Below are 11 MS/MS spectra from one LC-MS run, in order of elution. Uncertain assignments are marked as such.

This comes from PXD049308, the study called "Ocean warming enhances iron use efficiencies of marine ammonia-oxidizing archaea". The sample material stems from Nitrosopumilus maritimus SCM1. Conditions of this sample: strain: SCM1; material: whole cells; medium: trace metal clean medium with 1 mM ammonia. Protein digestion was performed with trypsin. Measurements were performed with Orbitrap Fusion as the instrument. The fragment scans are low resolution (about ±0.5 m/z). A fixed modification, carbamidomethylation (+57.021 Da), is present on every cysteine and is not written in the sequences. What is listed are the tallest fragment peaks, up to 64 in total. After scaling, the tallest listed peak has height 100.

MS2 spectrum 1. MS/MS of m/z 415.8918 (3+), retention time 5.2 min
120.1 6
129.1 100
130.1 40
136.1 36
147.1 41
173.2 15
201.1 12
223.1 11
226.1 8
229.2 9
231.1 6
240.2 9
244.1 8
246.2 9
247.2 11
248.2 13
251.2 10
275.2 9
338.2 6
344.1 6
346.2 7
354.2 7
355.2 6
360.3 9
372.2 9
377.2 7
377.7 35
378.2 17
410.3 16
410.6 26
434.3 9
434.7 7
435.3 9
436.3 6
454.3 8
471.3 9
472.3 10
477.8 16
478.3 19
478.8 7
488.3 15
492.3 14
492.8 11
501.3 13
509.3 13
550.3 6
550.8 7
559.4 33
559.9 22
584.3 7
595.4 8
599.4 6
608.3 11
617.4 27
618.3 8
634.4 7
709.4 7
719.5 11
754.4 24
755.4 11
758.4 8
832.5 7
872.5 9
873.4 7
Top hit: KYSIHEQNVK - firm
Elemental formula: C55H88N16O17
Matched intensity: 47%
Protein's organism: Nitrosopumilus maritimus
Fragment matches: 129.1 (y1-H2O), 147.1 (y1), 136.1 (imm. Y), 377.7 (y6 2+), 559.4 (y9 2+), 617.4 (y5), 754.4 (y6), 477.8 (y8 2+), 488.3 (y4), 492.3 (b4), 755.4 (y6 isotope), 434.3 (y7 2+), 275.2 (b2-NH3), 246.2 (y2), 229.2 (y2-NH3), 360.3 (y3), 758.4 (b6), 618.3 (y5 isotope), 599.4 (y5-H2O)

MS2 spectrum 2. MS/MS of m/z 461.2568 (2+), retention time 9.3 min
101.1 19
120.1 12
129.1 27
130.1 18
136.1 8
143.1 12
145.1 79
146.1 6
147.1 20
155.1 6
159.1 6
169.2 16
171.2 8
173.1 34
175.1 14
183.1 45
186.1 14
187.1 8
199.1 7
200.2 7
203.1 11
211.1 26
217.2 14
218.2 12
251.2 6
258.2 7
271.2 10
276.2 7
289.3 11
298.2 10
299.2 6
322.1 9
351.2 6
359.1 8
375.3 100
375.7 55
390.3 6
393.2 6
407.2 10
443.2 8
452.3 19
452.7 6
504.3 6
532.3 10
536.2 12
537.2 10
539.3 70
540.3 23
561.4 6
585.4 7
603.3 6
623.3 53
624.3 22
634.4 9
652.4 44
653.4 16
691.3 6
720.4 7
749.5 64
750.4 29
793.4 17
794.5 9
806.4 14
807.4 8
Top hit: TAPLSYAAK - firm
Elemental formula: C42H68N10O13
Matched intensity: 49%
Protein's organism: Nitrosopumilus maritimus
Fragment matches: 375.3 (y7 2+), 145.1 (a2), 539.3 (y5), 749.5 (y7), 652.4 (y6), 173.1 (b2), 750.4 (y7 isotope), 129.1 (y1-H2O), 540.3 (y5 isotope), 147.1 (y1), 653.4 (y6 isotope), 218.2 (y2), 289.3 (y3), 271.2 (y3-H2O), 634.4 (y6-H2O), 136.1 (imm. Y), 200.2 (y2-H2O), 155.1 (b2-H2O)

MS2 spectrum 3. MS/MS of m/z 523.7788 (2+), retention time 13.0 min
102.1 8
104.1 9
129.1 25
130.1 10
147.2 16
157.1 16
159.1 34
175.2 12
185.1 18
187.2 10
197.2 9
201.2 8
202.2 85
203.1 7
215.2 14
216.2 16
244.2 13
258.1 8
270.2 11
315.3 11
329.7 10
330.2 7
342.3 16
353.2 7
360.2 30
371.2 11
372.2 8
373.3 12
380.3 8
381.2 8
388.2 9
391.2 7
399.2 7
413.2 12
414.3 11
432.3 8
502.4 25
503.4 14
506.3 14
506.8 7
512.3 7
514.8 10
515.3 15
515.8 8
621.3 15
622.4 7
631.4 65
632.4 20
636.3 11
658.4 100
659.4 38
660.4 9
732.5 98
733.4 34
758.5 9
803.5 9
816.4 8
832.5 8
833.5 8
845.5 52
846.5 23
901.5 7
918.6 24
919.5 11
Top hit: SNLTEEVVR - firm
Elemental formula: C43H75N13O17
Matched intensity: 42%
Protein's organism: Nitrosopumilus maritimus
Fragment matches: 732.5 (y6), 202.2 (b2), 631.4 (y5), 845.5 (y7), 733.4 (y6 isotope), 502.4 (y4), 846.5 (y7 isotope), 632.4 (y5 isotope), 185.1 (b2-NH3), 157.1 (y1-H2O), 175.2 (y1), 373.3 (y3), 315.3 (b3), 514.8 (p-H2O 2+), 399.2 (b4-NH3)

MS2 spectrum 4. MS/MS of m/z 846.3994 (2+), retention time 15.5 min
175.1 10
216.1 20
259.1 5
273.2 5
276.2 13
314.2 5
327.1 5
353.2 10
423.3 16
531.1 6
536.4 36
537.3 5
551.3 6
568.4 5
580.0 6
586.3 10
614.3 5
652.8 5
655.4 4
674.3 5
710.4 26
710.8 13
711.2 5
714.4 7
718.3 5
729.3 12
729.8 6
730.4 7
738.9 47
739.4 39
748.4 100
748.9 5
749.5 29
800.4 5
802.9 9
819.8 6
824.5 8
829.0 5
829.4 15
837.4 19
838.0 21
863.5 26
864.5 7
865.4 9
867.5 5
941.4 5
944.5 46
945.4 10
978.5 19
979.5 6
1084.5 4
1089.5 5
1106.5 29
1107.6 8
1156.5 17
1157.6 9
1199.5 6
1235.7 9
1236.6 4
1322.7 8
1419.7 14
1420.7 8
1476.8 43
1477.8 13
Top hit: SKGPSEQDDPDLFTR - firm
Elemental formula: C71H110N20O28
Matched intensity: 73%
Protein's organism: Nitrosopumilus maritimus
Fragment matches: 748.4 (y6), 738.9 (y13 2+), 944.5 (b9), 1476.8 (y13), 536.4 (y4), 1106.5 (y9), 863.5 (y7), 710.4 (y12 2+), 216.1 (b2), 837.4 (p-H2O 2+), 978.5 (y8), 1156.5 (b11), 423.3 (y3), 829.4 (b8), 1419.7 (y12), 276.2 (y2), 1477.8 (y13 isotope), 945.4 (b9 isotope), 175.1 (y1), 586.3 (b6), 353.2 (b4-NH3), 1157.6 (b11 isotope), 1235.7 (y10), 802.9 (y14 2+), 1322.7 (y11), 1420.7 (y12 isotope), 1107.6 (y9 isotope), 864.5 (y7 isotope), 714.4 (b7), 979.5 (y8 isotope), 568.4 (b6-H2O), 273.2 (b3), 259.1 (y2-NH3), 1089.5 (y9-NH3), 537.3 (y4 isotope), 652.8 (y11-H2O 2+), 1236.6 (y10 isotope)

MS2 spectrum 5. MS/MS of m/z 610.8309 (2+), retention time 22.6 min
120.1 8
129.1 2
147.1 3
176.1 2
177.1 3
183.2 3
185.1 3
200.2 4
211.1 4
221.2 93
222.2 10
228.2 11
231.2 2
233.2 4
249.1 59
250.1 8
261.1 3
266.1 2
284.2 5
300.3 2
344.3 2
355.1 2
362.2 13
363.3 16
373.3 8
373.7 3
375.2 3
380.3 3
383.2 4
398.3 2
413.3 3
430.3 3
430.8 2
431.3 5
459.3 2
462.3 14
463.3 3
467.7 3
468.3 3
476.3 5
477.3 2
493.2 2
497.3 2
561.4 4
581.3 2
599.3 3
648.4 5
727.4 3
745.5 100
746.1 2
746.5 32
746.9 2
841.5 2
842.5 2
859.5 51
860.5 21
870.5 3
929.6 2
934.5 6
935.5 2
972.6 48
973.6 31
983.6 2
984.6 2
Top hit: TFLNPSVVSEK - firm
Elemental formula: C55H89N13O18
Matched intensity: 75%
Protein's organism: Nitrosopumilus maritimus
Fragment matches: 745.5 (y7), 221.2 (a2), 249.1 (b2), 859.5 (y8), 972.6 (y9), 973.6 (y9 isotope), 860.5 (y8 isotope), 363.3 (y3), 462.3 (y4), 362.2 (b3), 373.3 (y7 2+), 120.1 (imm. F), 476.3 (b4), 648.4 (y6), 561.4 (y5), 727.4 (y7-H2O), 147.1 (y1), 430.3 (y8 2+), 463.3 (y4 isotope), 459.3 (b4-NH3), 344.3 (b3-H2O), 477.3 (b4 isotope), 129.1 (y1-H2O), 231.2 (b2-H2O)

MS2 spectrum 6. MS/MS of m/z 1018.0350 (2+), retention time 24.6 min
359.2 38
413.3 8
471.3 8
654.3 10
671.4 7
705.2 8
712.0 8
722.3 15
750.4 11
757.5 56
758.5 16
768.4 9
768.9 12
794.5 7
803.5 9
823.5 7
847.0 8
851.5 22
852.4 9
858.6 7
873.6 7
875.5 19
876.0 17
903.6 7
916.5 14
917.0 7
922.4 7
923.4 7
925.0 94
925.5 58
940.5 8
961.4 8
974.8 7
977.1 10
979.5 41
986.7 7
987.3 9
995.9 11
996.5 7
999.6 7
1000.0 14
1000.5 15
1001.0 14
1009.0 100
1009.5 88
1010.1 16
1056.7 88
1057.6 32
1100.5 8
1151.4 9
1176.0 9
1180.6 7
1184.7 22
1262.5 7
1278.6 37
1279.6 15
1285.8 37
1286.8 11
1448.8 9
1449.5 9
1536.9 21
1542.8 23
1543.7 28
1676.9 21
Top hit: ADVGGVGGHTKPSDGLLDAIR - firm
Elemental formula: C86H143N27O30
Matched intensity: 62%
Protein's organism: Nitrosopumilus maritimus
Fragment matches: 1009.0 (p-H2O 2+), 925.0 (y19 2+), 1056.7 (y10), 757.5 (y7), 979.5 (b11), 359.2 (y3), 1278.6 (b14), 1285.8 (y12), 1057.6 (y10 isotope), 1543.7 (b17-H2O), 851.5 (b10), 1184.7 (y11), 1676.9 (b18), 1536.9 (y15), 875.5 (y18 2+), 758.5 (y7 isotope), 722.3 (a9), 1279.6 (b14 isotope), 768.9 (y15 2+), 1286.8 (y12 isotope), 750.4 (b9), 1448.8 (b16), 852.4 (b10 isotope), 712.0 (y13 2+), 471.3 (a6), 847.0 (y17 2+), 823.5 (a10)

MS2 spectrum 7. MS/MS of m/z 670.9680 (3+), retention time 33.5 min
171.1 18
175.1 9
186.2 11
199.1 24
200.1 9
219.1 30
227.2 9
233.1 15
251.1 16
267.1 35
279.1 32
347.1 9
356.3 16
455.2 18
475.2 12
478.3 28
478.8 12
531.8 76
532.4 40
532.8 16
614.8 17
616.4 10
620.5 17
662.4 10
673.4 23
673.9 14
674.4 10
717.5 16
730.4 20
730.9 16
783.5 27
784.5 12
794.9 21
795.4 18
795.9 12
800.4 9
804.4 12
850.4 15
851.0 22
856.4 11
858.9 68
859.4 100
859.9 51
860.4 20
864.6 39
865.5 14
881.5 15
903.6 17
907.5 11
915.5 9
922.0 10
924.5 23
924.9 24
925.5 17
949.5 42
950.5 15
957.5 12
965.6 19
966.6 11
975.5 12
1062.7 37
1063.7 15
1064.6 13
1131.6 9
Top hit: LGLDNGIFWDTGDESDEK - fair
Fragment matches: 859.4 (b16-H2O 2+), 949.5 (y17 2+), 864.6 (y15 2+), 478.3 (y4), 171.1 (b2), 1131.6 (b10)

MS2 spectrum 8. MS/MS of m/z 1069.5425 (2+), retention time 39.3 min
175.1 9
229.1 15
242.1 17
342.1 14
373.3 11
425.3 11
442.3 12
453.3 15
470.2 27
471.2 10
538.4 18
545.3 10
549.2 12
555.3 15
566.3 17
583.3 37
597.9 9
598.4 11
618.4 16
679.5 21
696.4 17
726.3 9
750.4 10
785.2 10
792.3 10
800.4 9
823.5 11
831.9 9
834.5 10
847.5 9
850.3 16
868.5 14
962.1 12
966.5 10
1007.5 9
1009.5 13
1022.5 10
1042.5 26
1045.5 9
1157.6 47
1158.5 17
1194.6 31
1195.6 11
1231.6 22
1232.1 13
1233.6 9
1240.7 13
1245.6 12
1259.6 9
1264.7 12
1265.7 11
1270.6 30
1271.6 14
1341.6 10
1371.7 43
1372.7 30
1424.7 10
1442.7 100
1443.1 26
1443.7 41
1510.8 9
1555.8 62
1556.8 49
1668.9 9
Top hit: LQNNIIATIDSSYSGSEGIR - firm
Elemental formula: C90H148N26O34
Matched intensity: 58%
Protein's organism: Nitrosopumilus maritimus
Fragment matches: 1442.7 (y14), 1555.8 (y15), 1556.8 (y15 isotope), 1157.6 (y11), 1371.7 (y13), 583.3 (b5), 1270.6 (y12), 1372.7 (y13 isotope), 470.2 (b4), 1042.5 (y10), 679.5 (b6-NH3), 242.1 (b2), 696.4 (b6), 566.3 (b5-NH3), 1158.5 (y11 isotope), 618.4 (y6), 555.3 (a5), 453.3 (b4-NH3), 868.5 (b8 or y8), 1271.6 (y12 isotope), 442.3 (a4), 471.2 (b4 isotope), 1424.7 (y14-H2O), 750.4 (b7-NH3), 1668.9 (y16), 175.1 (y1)

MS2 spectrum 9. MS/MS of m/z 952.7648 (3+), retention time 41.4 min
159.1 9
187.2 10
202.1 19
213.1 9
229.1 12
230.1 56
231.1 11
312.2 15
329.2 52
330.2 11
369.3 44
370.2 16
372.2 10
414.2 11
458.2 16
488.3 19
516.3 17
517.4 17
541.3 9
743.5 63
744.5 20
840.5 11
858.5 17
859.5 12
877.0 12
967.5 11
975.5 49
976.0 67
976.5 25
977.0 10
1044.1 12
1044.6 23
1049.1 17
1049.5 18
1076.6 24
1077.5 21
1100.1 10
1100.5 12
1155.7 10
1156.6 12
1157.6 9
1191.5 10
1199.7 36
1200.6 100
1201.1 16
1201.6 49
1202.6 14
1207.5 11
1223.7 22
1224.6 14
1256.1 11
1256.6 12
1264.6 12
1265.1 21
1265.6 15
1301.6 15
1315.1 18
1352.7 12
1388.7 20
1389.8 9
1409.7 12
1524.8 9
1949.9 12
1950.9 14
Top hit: NDVESNTFPAEENWFSMDPEELKK - firm
Elemental formula: C125H182N30O45S
Matched intensity: 43%
Protein's organism: Nitrosopumilus maritimus
Fragment matches: 743.5 (y6), 230.1 (b2), 329.2 (b3), 975.5 (y16 2+), 1199.7 (y20 2+), 1076.6 (y9), 1223.7 (y10), 1077.5 (y9 isotope), 744.5 (y6 isotope), 202.1 (a2), 1049.1 (y17 2+), 517.4 (y4), 858.5 (y7), 458.2 (b4), 312.2 (b3-NH3), 1224.6 (y10 isotope), 1950.9 (y16 isotope), 1949.9 (y16), 1156.6 (y19 2+), 1409.7 (y11), 859.5 (y7 isotope), 1264.6 (y21 2+), 840.5 (y7-H2O), 159.1 (imm. W), 213.1 (b2-NH3)

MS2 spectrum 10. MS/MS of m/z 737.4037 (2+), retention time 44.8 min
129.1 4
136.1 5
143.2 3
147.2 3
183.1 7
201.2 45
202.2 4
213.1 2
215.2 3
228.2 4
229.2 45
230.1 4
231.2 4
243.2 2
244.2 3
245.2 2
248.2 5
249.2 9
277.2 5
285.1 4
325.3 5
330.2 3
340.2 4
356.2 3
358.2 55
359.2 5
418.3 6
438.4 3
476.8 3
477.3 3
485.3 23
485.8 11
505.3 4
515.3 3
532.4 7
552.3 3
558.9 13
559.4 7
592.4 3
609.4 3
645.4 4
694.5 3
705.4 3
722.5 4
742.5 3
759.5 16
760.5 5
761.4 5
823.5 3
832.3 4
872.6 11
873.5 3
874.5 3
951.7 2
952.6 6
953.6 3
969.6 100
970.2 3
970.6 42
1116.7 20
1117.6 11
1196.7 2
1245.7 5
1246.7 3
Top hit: DLEFPINLNGITK - firm
Elemental formula: C67H108N16O21
Matched intensity: 72%
Protein's organism: Nitrosopumilus maritimus
Fragment matches: 969.6 (y9), 358.2 (b3), 201.2 (a2), 229.2 (b2), 485.3 (y9 2+), 1116.7 (y10), 759.5 (y7), 558.9 (y10 2+), 872.6 (y8), 1117.6 (y10 isotope), 532.4 (y5), 418.3 (y4), 952.6 (y9-NH3), 359.2 (b3 isotope), 1245.7 (y11), 760.5 (y7 isotope), 248.2 (y2), 505.3 (b4), 231.2 (y2-NH3), 645.4 (y6), 340.2 (b3-H2O), 129.1 (y1-H2O), 1246.7 (y11 isotope), 515.3 (y5-NH3), 330.2 (a3), 873.5 (y8 isotope), 953.6 (y9-NH3 isotope), 477.3 (a4), 147.2 (y1), 742.5 (y7-NH3), 951.7 (y9-H2O)

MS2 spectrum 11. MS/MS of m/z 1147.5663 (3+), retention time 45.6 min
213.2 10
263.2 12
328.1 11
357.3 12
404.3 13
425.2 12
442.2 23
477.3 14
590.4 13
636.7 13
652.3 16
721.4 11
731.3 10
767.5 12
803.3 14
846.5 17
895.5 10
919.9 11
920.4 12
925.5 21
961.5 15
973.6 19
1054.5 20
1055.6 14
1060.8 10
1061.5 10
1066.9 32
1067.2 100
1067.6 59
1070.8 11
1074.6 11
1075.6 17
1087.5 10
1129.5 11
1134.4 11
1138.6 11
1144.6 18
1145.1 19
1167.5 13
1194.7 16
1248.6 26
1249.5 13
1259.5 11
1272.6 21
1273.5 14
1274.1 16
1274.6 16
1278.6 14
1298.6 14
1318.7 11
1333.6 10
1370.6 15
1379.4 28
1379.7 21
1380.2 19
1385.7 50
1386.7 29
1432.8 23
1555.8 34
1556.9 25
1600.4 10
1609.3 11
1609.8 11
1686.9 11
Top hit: EIPNDDPLCVNGTLNAIAFTSEHSGTQTIIGR - good
Elemental formula: C146H234N42O52S
Matched intensity: 24%
Protein's organism: Nitrosopumilus maritimus
Fragment matches: 1067.2 (y30 3+), 1379.4 (y26 2+), 1432.8 (b27-H2O 2+), 1054.5 (b9), 1144.6 (y22 2+), 1274.6 (y24 2+), 1298.6 (b24 2+), 1055.6 (b9 isotope), 767.5 (y14 2+), 328.1 (y3-NH3), 895.5 (y17 2+), 1087.5 (y21 2+)